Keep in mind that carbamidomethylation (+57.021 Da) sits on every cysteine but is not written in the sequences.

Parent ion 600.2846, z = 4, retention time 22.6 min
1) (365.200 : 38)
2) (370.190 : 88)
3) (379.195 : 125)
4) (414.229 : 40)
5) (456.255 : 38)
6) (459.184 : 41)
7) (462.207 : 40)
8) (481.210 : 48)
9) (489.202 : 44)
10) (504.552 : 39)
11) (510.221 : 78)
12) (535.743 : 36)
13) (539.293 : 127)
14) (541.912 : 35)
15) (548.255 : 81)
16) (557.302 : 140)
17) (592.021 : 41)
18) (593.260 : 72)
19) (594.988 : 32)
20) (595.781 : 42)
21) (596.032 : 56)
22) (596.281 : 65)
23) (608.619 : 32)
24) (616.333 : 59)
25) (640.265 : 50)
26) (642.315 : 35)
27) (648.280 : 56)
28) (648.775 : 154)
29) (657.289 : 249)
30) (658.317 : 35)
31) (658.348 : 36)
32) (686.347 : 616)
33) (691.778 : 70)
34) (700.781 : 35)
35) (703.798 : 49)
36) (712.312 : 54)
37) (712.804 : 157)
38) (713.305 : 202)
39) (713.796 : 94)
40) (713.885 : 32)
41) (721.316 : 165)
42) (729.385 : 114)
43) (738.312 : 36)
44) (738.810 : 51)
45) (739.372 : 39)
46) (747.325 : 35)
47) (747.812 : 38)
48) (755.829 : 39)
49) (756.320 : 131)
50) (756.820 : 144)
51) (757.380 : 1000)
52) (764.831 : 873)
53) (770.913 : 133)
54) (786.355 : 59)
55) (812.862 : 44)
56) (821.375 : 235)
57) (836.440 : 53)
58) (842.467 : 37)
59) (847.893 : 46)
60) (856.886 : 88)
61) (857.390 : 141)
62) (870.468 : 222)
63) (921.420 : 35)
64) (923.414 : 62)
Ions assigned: 370.19 = b7-H2O^2+; 379.20 = b7^2+; 456.26 = b4; 459.18 = int. SQQD; 462.21 = y7^2+; 481.21 = y11^3+; 510.22 = y12^3+; 535.74 = y8^2+; 539.29 = b5-H2O; 557.30 = b5; 593.26 = y9^2+; 595.78 = precursor-H2O^4+; 596.03 = precursor-NH3^4+; 596.28 = precursor-NH3^4+ isotope; 648.28 = y10-H2O^2+; 648.78 = y10-NH3^2+; 657.29 = y10^2+; 658.35 = a6; 686.35 = b6; 712.31 = y11-H2O^2+; 712.80 = y11-NH3^2+; 713.31 = y11-NH3^2+ isotope; 721.32 = y11^2+; 729.39 = a7; 739.37 = b7-H2O; 755.83 = y12-H2O^2+; 756.32 = y12-NH3^2+; 756.82 = y12-NH3^2+ isotope; 757.38 = b7; 764.83 = y12^2+; 786.36 = y6; 812.86 = y13-NH3^2+; 821.38 = y13^2+; 842.47 = a8; 847.89 = y14-H2O^2+; 856.89 = y14^2+; 857.39 = y14^2+ isotope; 870.47 = b8; 921.42 = y15^2+; 923.41 = y7
Candidate peptides:
1. GRELTEALSQQDFHEQNMHK, 0.99
Monoisotopic mass: 2397.1132 Da | Bonds covered: 11 of 19 | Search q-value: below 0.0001 | Order not fixed by the main ion series: G1-L4, E15-K20

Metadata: This one is from Flavobacterium sp. F52. Sample details: material: whole cells; medium: minimal A medium with glucose. Proteins were digested with trypsin. Spectrometer: Orbitrap Fusion.